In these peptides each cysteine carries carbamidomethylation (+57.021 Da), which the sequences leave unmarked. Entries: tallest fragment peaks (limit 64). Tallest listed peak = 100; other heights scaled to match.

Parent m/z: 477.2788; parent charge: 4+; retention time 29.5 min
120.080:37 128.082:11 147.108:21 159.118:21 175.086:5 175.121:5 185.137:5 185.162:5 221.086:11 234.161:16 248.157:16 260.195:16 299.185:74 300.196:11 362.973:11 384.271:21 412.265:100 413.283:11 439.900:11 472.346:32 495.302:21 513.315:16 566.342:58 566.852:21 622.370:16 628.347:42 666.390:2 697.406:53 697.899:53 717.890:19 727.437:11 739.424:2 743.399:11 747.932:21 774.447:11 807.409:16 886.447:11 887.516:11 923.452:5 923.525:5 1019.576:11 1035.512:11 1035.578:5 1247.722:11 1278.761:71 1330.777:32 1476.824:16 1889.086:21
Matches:
* RAALTDFERFQVLVLK, 0.90
Modified residues: none | Error: +1.3 ppm | Neutral mass: 1905.086 Da
Labelled peaks:
ion	m/z
y2+ +LK	260.195
y4+ +LV	472.346
y9++	566.342
y10+ +F	1278.761
y11++ +D	697.406
y12++ +T	747.932
b3+ +RAA	299.185
b4+ +L	412.265
b5+ +T	513.315
b6+ +D	628.347
b12++	717.890
y12-H2O+	1476.824
b5-H2O+	495.302
b5-H2O++	248.157
b8-H2O+	886.447
a4+	384.271
F immonium	120.080

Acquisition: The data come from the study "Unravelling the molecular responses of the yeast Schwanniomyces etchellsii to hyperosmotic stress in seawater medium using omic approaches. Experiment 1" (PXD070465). Experimental condition: organism: Schwanniomyces etchellsii; strain: CECT 11406; material: yeast cells. The protease used was trypsin. The measurements were made on TripleTOF 6600+.